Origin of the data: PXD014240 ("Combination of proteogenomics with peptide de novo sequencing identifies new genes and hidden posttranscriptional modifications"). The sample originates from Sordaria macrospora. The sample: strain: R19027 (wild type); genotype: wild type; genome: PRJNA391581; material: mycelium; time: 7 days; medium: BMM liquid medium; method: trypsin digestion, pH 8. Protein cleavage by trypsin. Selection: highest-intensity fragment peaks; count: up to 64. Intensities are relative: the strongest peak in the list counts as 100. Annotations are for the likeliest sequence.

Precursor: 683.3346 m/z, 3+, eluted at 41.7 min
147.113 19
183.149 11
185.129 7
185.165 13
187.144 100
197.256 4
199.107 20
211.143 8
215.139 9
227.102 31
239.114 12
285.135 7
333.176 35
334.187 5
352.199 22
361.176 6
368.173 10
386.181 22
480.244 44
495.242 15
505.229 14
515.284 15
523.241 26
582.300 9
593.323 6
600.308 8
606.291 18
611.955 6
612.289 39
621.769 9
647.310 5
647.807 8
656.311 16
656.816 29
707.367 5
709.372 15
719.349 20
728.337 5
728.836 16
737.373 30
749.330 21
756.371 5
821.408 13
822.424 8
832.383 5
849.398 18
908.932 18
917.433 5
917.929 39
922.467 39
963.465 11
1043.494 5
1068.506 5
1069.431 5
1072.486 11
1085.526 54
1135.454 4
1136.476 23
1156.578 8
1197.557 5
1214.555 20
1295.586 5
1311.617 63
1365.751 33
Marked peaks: y1 (147.113), y3 (333.176), y4 (480.244), y5 (593.323), y6 (707.367), y7 (821.408), y8 (922.467), y9 (1085.526), y10 (1214.555), y11 (1311.617), y11^2 (656.311), y15^2 (917.433), y15^3 (611.955), b2 (215.139), b3 (352.199), b5 (600.308), b6 (737.373), b8 (963.465), b12^2 (728.337), y9-NH3 (1068.506), y10-NH3 (1197.557), y11-H2O^2 (647.310), y11-NH3^2 (647.807), y15-NH3^2 (908.932), b3-H2O (334.187), b5-H2O (582.300), b6-H2O (719.349), b14-H2O^2 (849.398), a2 (187.144), a6 (709.372), internal-PE-CO (199.107), internal-PE (227.102), internal-HT (239.114), internal-FH (285.135), internal-HTF-H2O (368.173), internal-HTF (386.181), internal-HTFH (523.241)
Top candidate: TLHTFHPEYTNNIFGEK (prob. 99%)
Monoisotopic mass: 2046.9799 Da; Bond coverage: 13 of 16; Order taken from the database: T1-L2, T4-F5, G15-E16